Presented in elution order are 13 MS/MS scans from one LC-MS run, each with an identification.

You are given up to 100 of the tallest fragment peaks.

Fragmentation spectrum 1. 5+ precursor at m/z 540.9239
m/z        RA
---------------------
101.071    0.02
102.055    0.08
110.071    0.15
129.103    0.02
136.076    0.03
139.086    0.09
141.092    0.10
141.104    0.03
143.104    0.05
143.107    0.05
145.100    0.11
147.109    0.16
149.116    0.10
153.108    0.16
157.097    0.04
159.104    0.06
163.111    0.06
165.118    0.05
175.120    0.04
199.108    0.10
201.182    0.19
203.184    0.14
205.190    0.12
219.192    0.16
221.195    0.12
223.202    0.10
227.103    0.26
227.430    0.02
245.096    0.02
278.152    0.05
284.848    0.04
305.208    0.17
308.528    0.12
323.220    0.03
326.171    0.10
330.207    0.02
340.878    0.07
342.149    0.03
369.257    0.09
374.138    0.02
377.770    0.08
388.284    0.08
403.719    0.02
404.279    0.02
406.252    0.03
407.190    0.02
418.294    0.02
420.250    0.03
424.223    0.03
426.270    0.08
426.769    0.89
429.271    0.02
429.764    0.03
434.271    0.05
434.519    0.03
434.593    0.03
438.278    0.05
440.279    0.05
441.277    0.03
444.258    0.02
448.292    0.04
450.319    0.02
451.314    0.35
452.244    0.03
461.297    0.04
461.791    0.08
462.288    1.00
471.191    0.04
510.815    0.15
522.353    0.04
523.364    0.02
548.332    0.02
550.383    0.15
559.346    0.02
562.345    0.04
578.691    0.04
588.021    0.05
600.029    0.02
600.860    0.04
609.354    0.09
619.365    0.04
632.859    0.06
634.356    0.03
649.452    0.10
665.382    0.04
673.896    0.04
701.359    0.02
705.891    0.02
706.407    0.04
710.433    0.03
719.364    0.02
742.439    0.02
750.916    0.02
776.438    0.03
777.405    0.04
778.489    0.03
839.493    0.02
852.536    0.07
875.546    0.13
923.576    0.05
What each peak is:
- y1 +K[+304.2054], 451.314
- y2 +V, 550.383
- y3 +V, 649.452
- y4 +E, 778.489
- y5 +P, 875.546
- y5^2+, 438.278
- b1^2+ +[+304.2054]-K[+304.2054], 369.257
- b2 +D, 852.536
- b2^2+, 426.769
- b3 +A, 923.576
- b3^2+, 462.288
- b4^2+ +P, 510.815
- b5^2+ +P, 559.346
- b6^2+ +M[+15.9949], 632.859
- b8^3+ +EK[+304.2054], 609.354
- y5-H2O^2+, 429.271
- y5-NH3^2+, 429.764
- y7-NH3^2+, 710.433
- internal-PE-CO, 199.108
- internal-PE, 227.103
- internal-PM[+15.9949], 245.096
- internal-PEV, 326.171
- internal-PM[+15.9949]E, 374.138
- internal-PPM[+15.9949]E, 471.191
- internal-EK[+304.2054], 562.345
- immonium E, 102.055
- whole tag, 305.208
Interpretation: [+304.2054]-K[+304.2054]DAPPM[+15.9949]EK[+304.2054]PEVVK[+304.2054], almost certain
Calculated mass: 2699.5967 Da
Measured neutral mass: 2699.583 Da
Order not fixed by the main ion series: E7-K8

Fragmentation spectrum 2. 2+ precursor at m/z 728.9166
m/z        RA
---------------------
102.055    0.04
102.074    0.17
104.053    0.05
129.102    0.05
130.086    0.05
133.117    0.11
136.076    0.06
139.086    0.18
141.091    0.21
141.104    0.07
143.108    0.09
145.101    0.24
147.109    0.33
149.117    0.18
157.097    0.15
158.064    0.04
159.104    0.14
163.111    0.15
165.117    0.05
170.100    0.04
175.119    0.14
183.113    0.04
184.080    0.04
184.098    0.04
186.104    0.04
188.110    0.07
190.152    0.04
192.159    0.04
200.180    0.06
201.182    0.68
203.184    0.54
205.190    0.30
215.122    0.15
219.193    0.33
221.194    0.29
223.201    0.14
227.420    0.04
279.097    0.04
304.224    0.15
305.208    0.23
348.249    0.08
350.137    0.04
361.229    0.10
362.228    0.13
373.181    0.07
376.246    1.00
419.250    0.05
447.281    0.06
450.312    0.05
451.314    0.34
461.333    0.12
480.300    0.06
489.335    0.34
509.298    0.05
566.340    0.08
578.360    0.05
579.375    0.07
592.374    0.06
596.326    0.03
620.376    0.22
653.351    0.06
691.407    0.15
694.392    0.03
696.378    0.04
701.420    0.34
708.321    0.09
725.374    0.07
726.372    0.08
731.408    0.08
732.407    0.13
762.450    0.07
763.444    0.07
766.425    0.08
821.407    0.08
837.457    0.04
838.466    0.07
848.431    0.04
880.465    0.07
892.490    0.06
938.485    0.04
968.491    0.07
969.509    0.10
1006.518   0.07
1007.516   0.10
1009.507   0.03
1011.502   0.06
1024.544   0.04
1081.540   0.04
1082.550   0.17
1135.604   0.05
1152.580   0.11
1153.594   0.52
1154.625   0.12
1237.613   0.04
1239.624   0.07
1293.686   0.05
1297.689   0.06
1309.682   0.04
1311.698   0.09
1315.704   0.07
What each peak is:
- y1 +K[+304.2054], 451.314
- y2 +D, 566.340
- y4 +AE, 766.425
- y5 +A, 837.457
- y6 +M, 968.491
- b1 +[+304.2054]-A, 376.246
- b2 +L, 489.335
- b3 +M, 620.376
- b4 +A, 691.407
- b5 +A, 762.450
- b7 +ED, 1006.518
- a1, 348.249
- a2, 461.333
- a3, 592.374
- immonium E, 102.055
- immonium M, 104.053
- whole tag, 305.208
Interpretation: [+304.2054]-ALMAAEDK[+304.2054], almost certain
Calculated mass: 1455.8217 Da
Measured neutral mass: 1455.819 Da
Order not fixed by the main ion series: none

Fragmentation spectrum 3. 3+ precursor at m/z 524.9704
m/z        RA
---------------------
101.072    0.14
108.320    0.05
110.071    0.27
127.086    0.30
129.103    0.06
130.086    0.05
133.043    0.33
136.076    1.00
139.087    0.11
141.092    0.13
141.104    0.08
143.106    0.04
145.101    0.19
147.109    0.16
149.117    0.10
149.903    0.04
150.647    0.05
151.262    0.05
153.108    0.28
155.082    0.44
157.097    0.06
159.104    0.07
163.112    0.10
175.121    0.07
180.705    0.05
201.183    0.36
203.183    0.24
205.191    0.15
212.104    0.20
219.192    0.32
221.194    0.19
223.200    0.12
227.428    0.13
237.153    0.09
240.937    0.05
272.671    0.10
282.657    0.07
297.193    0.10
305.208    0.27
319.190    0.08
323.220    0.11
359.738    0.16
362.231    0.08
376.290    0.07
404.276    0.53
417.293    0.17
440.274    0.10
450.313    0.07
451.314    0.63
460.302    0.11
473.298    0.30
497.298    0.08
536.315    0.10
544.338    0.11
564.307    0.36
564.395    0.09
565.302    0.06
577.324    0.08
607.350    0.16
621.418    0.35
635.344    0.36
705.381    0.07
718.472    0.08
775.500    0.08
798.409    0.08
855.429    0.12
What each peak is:
- y1 +K[+304.2054], 451.314
- y2 +L, 564.395
- y3 +G, 621.418
- y4 +P, 718.472
- y4^2+, 359.738
- y5 +G, 775.500
- b1 +[+304.2054]-V, 404.276
- b2 +C[+57.0215], 564.307
- b3 +A, 635.344
- b4 +Y, 798.409
- b5 +G, 855.429
- a2, 536.315
- a3, 607.350
- internal-GPG, 212.104
- immonium C(cam), 133.043
- immonium Y, 136.076
- whole tag, 305.208
Interpretation: [+304.2054]-VC[+57.0215]AYGPGLK[+304.2054], almost certain
Calculated mass: 1571.8955 Da
Measured neutral mass: 1571.889 Da
Order not fixed by the main ion series: none

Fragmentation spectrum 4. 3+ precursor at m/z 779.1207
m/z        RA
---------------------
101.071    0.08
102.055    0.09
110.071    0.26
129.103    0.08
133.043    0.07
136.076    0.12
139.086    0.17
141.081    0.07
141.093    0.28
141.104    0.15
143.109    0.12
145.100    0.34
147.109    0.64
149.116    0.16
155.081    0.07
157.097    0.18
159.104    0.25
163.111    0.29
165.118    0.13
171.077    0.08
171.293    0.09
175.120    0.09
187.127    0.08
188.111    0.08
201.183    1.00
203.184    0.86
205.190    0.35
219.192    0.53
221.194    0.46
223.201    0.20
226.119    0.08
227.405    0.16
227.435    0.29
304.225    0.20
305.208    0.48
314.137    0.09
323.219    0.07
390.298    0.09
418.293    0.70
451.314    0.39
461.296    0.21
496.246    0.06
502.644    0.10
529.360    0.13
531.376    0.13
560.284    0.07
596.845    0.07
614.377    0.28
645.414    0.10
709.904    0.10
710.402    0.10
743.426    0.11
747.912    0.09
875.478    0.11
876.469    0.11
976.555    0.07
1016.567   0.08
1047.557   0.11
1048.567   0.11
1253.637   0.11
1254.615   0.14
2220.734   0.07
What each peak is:
- y1 +K[+304.2054], 451.314
- y2 +Y, 614.377
- y3 +E, 743.426
- b1 +[+304.2054]-I, 418.293
- b2 +L, 531.376
- b3 +N, 645.414
- b5 +DD, 875.478
- b7 +TA, 1047.557
- a1, 390.298
- immonium E, 102.055
- immonium Y, 136.076
- whole tag, 305.208
- b7 iso1, 1048.567
Interpretation: [+304.2054]-ILNDDTALK[+304.2054]EYK[+304.2054], highly likely
Calculated mass: 2334.3563 Da
Measured neutral mass: 2334.340 Da
Order not fixed by the main ion series: T6-A7, L8-K9

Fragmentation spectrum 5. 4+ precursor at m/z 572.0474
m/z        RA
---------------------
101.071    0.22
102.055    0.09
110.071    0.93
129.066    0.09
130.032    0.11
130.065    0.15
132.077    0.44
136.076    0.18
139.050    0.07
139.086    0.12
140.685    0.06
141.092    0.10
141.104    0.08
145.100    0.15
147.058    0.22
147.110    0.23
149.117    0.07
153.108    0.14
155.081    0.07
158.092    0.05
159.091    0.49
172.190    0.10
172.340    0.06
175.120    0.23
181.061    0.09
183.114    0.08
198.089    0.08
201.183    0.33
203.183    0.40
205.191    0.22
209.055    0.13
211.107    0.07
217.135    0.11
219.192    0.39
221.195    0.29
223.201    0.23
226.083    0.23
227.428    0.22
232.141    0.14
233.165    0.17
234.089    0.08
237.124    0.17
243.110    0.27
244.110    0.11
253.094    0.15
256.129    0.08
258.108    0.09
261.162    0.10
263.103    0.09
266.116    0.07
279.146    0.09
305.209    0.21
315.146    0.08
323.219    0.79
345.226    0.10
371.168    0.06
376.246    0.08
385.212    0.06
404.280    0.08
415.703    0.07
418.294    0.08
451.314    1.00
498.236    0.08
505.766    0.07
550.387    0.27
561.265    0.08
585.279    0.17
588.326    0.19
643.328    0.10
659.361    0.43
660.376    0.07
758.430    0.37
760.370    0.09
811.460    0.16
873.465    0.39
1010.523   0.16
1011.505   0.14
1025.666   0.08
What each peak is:
- y1 +R, 175.120
- y2 +G, 232.141
- y3 +L, 345.226
- y5 +GW, 588.326
- y6 +A, 659.361
- y7 +V, 758.430
- y8 +D, 873.465
- y9 +H, 1010.523
- y9^2+, 505.766
- y1-NH3, 158.092
- internal-AGW, 315.146
- immonium Q, 101.071
- immonium E, 102.055
- immonium H, 110.071
- immonium W, 159.091
Interpretation: [+304.2054]-NQVQEVSWHDVAGWLGR, highly likely
Calculated mass: 2284.1656 Da
Measured neutral mass: 2284.160 Da
Order not fixed by the main ion series: N1-W8, G13-W14

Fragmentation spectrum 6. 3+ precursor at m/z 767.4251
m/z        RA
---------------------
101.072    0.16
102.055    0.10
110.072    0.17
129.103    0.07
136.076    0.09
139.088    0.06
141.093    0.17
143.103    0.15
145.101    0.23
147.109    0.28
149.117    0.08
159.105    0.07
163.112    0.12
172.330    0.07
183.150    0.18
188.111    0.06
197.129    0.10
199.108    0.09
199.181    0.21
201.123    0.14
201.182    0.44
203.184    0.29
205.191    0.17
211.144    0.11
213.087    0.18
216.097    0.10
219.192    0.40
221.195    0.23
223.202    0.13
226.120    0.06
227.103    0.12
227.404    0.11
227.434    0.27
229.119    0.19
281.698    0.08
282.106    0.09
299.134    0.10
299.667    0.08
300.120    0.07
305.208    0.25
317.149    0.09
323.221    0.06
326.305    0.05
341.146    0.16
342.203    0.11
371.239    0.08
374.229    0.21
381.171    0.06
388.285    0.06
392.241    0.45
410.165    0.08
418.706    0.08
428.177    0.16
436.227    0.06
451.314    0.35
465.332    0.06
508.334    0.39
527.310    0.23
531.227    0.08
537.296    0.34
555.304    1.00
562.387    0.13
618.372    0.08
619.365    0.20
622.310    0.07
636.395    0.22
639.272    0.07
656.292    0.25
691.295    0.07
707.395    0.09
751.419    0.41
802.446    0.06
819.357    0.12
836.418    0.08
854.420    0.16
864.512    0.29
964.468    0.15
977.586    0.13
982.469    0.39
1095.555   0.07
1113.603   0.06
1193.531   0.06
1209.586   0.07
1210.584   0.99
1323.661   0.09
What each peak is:
- y1 +K[+304.2054], 451.314
- y2 +G, 508.334
- y3 +Q, 636.395
- y4 +D, 751.419
- y5 +I, 864.512
- y6 +L, 977.586
- b1 +[+304.2054]-S, 392.241
- b2 +Y, 555.304
- b5 +PDS, 854.420
- b6 +Q, 982.469
- b7 +L, 1095.555
- b8 +D, 1210.584
- b9 +I, 1323.661
- y3-NH3, 619.365
- b2-H2O, 537.296
- b6-H2O, 964.468
- a2, 527.310
- internal-PD, 213.087
- internal-SQ, 216.097
- internal-PDSQ, 428.177
- immonium Q, 101.072
- immonium Y, 136.076
- whole tag, 305.208
Interpretation: [+304.2054]-SYPDSQLDILIDQGK[+304.2054], almost certain
Calculated mass: 2299.2521 Da
Measured neutral mass: 2299.253 Da
Order not fixed by the main ion series: P3-S5

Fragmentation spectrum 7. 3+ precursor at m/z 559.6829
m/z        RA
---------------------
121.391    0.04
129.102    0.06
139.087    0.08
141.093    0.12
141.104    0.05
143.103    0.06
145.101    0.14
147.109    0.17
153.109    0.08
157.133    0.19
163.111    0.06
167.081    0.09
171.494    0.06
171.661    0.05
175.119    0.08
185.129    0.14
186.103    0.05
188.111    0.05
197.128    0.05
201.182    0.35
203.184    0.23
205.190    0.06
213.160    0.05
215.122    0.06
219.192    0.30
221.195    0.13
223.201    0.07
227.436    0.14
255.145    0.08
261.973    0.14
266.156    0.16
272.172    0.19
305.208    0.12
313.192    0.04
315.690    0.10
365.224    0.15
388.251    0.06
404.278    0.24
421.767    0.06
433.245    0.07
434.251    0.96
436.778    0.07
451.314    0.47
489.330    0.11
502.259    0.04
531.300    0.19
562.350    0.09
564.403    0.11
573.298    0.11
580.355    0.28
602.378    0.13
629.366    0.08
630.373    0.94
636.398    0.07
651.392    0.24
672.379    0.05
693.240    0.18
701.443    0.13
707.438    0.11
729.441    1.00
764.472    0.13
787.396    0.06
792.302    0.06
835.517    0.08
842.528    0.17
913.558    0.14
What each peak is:
- y1 +K[+304.2054], 451.314
- y2 +E, 580.355
- y3 +A, 651.392
- y4 +L, 764.472
- y5 +A, 835.517
- b1 +[+304.2054]-E, 434.251
- b2 +P, 531.300
- b3 +V, 630.373
- b4 +V, 729.441
- b5 +L, 842.528
- b6 +A, 913.558
- y2-H2O, 562.350
- a3, 602.378
- a4, 701.443
- internal-LA-CO, 157.133
- internal-LA, 185.129
- internal-PV, 197.128
- internal-VL, 213.160
- whole tag, 305.208
Interpretation: [+304.2054]-EPVVLALAEK[+304.2054], almost certain
Calculated mass: 1676.0334 Da
Measured neutral mass: 1676.027 Da
Order not fixed by the main ion series: none

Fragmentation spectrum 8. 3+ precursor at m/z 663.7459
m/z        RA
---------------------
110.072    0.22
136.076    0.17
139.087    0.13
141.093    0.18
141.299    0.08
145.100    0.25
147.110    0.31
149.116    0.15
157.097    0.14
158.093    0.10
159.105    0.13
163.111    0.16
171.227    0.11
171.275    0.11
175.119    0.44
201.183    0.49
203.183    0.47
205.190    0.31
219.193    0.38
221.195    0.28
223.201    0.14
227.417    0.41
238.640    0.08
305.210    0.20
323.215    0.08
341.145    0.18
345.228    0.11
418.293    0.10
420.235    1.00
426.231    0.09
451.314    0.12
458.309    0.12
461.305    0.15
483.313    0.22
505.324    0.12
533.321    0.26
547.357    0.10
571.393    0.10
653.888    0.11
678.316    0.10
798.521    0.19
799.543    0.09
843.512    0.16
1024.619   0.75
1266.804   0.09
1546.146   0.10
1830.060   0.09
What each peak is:
- y1 +R, 175.119
- y3 +GL, 345.228
- y4 +L, 458.309
- y5 +L, 571.393
- y7 +NL, 798.521
- y9 +PE, 1024.619
- b1 +[+304.2054]-D, 420.235
- b2 +I, 533.321
- b3^2+ +K[+304.2054], 483.313
- y1-NH3, 158.093
- a2, 505.324
- internal-PEN, 341.145
Interpretation: [+304.2054]-DIK[+304.2054]PENLLLGLR, almost certain
Calculated mass: 1988.2244 Da
Measured neutral mass: 1988.216 Da
Order not fixed by the main ion series: P4-E5, N6-L7, G10-L11

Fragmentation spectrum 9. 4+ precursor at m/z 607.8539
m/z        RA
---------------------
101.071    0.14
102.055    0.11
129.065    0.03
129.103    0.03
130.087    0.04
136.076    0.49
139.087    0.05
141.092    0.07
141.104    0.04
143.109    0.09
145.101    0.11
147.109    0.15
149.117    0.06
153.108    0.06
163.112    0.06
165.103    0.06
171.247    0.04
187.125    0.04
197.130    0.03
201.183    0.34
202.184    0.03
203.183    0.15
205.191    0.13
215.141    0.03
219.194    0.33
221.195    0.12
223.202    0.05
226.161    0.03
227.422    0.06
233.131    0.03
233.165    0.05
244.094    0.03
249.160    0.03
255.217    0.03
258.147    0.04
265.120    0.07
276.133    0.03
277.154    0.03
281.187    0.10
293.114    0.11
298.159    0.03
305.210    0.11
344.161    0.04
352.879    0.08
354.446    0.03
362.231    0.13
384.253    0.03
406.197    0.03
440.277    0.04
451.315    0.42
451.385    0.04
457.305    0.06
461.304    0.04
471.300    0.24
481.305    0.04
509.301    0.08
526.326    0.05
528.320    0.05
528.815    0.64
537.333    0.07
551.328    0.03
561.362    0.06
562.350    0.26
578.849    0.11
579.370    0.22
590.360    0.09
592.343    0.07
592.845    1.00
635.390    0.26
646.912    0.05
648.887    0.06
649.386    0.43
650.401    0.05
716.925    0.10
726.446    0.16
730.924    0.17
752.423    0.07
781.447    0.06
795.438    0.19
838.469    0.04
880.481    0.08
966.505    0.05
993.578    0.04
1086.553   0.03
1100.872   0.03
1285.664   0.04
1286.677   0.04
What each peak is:
- y1 +K[+304.2054], 451.315
- y1^2+, 226.161
- y2 +Q, 579.370
- y3 +F, 726.446
- b1 +[+304.2054]-G, 362.231
- b2 +F, 509.301
- b3^2+ +K[+304.2054], 471.300
- b4^2+ +D, 528.815
- b5^2+ +Q, 592.845
- b6^2+ +I, 649.386
- b7^2+ +Y, 730.924
- b8^2+ +E, 795.438
- y2-H2O, 561.362
- y2-NH3, 562.350
- a2, 481.305
- internal-IY-CO, 249.160
- internal-FQ, 276.133
- internal-IY, 277.154
- internal-IYE, 406.197
- immonium Q, 101.071
- immonium E, 102.055
- immonium Y, 136.076
- whole tag, 305.210
Interpretation: [+304.2054]-GFK[+304.2054]DQIYEIFQK[+304.2054], almost certain
Calculated mass: 2427.3930 Da
Measured neutral mass: 2427.386 Da
Order not fixed by the main ion series: none

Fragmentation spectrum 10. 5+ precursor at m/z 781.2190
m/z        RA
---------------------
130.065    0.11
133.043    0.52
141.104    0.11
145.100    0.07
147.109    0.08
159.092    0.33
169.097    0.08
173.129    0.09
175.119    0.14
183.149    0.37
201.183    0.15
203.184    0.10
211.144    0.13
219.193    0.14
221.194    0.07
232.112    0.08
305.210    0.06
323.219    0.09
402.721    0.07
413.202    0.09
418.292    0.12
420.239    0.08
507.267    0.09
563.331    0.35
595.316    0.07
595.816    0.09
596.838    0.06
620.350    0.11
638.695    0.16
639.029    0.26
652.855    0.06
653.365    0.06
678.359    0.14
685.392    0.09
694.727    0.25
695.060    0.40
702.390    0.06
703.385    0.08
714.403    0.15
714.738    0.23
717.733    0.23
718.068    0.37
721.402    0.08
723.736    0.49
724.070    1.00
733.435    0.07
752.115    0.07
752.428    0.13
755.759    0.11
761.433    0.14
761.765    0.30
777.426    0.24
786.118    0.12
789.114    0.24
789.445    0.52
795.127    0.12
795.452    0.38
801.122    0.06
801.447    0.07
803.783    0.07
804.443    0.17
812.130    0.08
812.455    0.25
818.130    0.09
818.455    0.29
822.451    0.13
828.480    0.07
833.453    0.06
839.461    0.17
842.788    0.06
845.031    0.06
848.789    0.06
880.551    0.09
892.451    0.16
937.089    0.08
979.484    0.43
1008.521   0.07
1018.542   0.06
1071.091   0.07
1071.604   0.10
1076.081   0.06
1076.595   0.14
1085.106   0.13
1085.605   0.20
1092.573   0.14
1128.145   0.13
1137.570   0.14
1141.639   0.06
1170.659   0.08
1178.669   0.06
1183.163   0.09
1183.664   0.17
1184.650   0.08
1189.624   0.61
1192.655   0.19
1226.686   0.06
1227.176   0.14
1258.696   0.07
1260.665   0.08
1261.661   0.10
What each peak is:
- y1 +R, 175.119
- y4 +FQL, 563.331
- y5 +D, 678.359
- y6 +V, 777.426
- y7 +D, 892.451
- y8 +S, 979.484
- y9 +L, 1092.573
- y10 +P, 1189.624
- y10^2+, 595.316
- y11 +A, 1260.665
- b1 +[+304.2054]-L, 418.292
- b4 +TVD, 733.435
- b9^2+, 652.855
- b10^2+ +V, 702.390
- b15^3+, 638.695
- b17^3+ +PA, 694.727
- b18^2+ +S, 1085.106
- b18^3+, 723.736
- b19^2+ +L, 1141.639
- b19^3+, 761.433
- b20^3+ +T, 795.127
- b12-NH3^2+, 828.480
- b18-H2O^2+, 1076.081
- b18-NH3^2+, 1076.595
- b20-H2O^2+, 1183.163
- b20-NH3^2+, 1183.664
- internal-PLSD, 413.202
- immonium C(cam), 133.043
- y10^2+ iso1, 595.816
- b15^3+ iso1, 639.029
- b17^3+ iso1, 695.060
- b18^3+ iso1, 724.070
- b19^3+ iso1, 761.765
- b18^2+ iso1, 1085.605
- y11 iso1, 1261.661
Interpretation: [+304.2054]-LTVDRESAQVLRPGSPASLTC[+57.0215]VAPLSDVDFQLR, almost certain
Calculated mass: 3901.0674 Da
Measured neutral mass: 3901.059 Da
Order not fixed by the main ion series: T2-D4, R5-Q9, L11-S15, P16-A17, C21-V22, F30-L32

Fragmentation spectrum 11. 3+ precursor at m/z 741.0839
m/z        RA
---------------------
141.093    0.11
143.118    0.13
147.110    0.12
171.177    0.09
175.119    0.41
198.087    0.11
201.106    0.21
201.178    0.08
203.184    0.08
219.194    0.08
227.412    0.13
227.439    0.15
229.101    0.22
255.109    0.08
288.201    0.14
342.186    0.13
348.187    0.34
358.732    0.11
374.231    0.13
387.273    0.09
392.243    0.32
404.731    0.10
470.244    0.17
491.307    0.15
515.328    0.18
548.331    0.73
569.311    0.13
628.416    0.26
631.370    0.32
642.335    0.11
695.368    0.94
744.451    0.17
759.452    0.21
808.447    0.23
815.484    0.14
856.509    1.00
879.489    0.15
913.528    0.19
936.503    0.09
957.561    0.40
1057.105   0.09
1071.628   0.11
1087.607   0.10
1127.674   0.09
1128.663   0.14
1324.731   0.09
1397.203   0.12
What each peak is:
- y1 +R, 175.119
- y2 +I, 288.201
- y3 +V, 387.273
- y4 +Q, 515.328
- y5 +L, 628.416
- y6 +M, 759.452
- y7 +P, 856.509
- y8 +T, 957.561
- y10 +GI, 1127.674
- b1 +[+304.2054]-S, 392.243
- b2 +V, 491.307
- b3 +G, 548.331
- b4 +M[+15.9949], 695.368
- b5 +I, 808.447
- b6 +A, 879.489
- b7 +G, 936.503
- y13-H2O, 1324.731
- b4-CH4SO, 631.370
- b5-CH4SO, 744.451
- b10-CH4SO, 1087.607
- internal-PM-CO, 201.106
- internal-PM, 229.101
- internal-PML, 342.186
- internal-PMLQ, 470.244
- internal-PMLQV, 569.311
Interpretation: [+304.2054]-SVGM[+15.9949]IAGGTGITPMLQVIR, almost certain
Calculated mass: 2220.2277 Da
Measured neutral mass: 2220.230 Da
Order not fixed by the main ion series: G8-T9, G10-I11

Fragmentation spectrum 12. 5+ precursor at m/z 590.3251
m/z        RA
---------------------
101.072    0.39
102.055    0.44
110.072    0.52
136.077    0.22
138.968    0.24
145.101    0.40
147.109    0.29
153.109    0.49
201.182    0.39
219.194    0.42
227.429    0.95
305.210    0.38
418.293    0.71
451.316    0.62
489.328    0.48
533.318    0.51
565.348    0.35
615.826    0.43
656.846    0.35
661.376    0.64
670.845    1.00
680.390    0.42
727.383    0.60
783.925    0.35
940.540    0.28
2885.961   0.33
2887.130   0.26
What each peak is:
- y1 +K[+304.2054], 451.316
- y3 +DN, 680.390
- y5 +IF, 940.540
- b1 +[+304.2054]-I, 418.293
- b2 +D, 533.318
- b3 +Q, 661.376
- b9^2+, 670.845
- b10^2+ +L, 727.383
- b11^2+ +I, 783.925
- immonium Q, 101.072
- immonium E, 102.055
- immonium H, 110.072
- whole tag, 305.210
Interpretation: [+304.2054]-IDQLEGDHQLIQEALIFDNK[+304.2054], highly likely
Calculated mass: 2946.5912 Da
Measured neutral mass: 2946.589 Da
Order not fixed by the main ion series: L4-Q9, Q12-L15, I16-F17, D18-N19

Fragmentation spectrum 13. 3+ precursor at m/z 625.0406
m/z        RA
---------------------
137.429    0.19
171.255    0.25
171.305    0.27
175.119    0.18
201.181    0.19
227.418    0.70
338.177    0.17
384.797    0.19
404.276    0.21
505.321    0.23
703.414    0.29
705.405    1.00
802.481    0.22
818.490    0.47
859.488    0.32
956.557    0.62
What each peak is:
- y1 +R, 175.119
- y7, 703.414
- y8 +V, 802.481
- y9 +G, 859.488
- y10 +P, 956.557
- b2 +[+304.2054]-SL, 505.321
- b4 +AE, 705.405
- b5 +L, 818.490
Interpretation: [+304.2054]-SLAELVPGVGGLTSLR, almost certain
Calculated mass: 1872.0987 Da
Measured neutral mass: 1872.100 Da
Order not fixed by the main ion series: S1-L2, A3-E4, G10-L15

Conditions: The sample was prepared from Capra hircus. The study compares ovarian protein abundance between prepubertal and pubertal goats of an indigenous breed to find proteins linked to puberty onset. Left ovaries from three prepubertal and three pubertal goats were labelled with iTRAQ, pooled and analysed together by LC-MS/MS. Sample conditions: strain: Anhui white goat; material: ovary; itraq mix: prepubertal and pubertal ovaries. Digestion enzyme: trypsin. Measured on Q Exactive HF.